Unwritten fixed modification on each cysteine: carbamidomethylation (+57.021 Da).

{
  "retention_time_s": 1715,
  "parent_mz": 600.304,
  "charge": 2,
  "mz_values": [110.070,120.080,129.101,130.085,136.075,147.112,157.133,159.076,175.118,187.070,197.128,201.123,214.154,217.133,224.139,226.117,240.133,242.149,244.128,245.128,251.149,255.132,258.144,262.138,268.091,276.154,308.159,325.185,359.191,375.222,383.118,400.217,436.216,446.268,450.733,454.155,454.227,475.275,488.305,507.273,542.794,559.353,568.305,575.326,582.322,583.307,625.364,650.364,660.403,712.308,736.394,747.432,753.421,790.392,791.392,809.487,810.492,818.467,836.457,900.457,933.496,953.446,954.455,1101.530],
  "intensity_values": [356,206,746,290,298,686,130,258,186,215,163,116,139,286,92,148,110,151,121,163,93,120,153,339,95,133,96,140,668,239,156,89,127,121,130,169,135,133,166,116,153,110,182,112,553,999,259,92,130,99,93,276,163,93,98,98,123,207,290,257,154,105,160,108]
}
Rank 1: N[Deamidated]ALM[Oxidation]QHLLDK (confident, 99%)
Chemical formula: C51H86N14O17S | Calculated mass: 1198.6016 Da | Intensity explained: 40% | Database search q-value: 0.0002 | Protein: DegT/DnrJ/EryC1/StrS aminotransferase (Fjoh_1727, A5FJ51) | Residues: 303-312 | Protein's organism: Flavobacterium johnsoniae | Stretches of unproven order: none
Labelled peaks: 110.070 [Imm-H] | 129.101 [y1-H2O] | 130.085 [y1-NH3] | 147.112 [y1] | 159.076 [a2] | 187.070 [b2] | 244.128 [y2-H2O] | 262.138 [y2] | 375.222 [y3] | 450.733 [y7++] | 475.275 [y8-CH4SO++] | 488.305 [y4] | 507.273 [y8++] | 542.794 [y9++] | 568.305 [p-CH4SO++] | 625.364 [y5] | 712.308 [b6] | 736.394 [y6-NH3] | 753.421 [y6] | 836.457 [y7-CH4SO] | 900.457 [y7]

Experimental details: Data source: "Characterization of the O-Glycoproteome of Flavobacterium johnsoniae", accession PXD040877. The sample derives from Flavobacterium johnsoniae UW101. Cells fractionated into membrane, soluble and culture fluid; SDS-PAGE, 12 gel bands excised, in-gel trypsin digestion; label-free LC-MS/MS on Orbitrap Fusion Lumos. Sample details: strain: UW101; material: soluble fraction; extract: SDS-PAGE gel bands, trypsin digest. Cleaved with trypsin. Instrument | Orbitrap Fusion Lumos.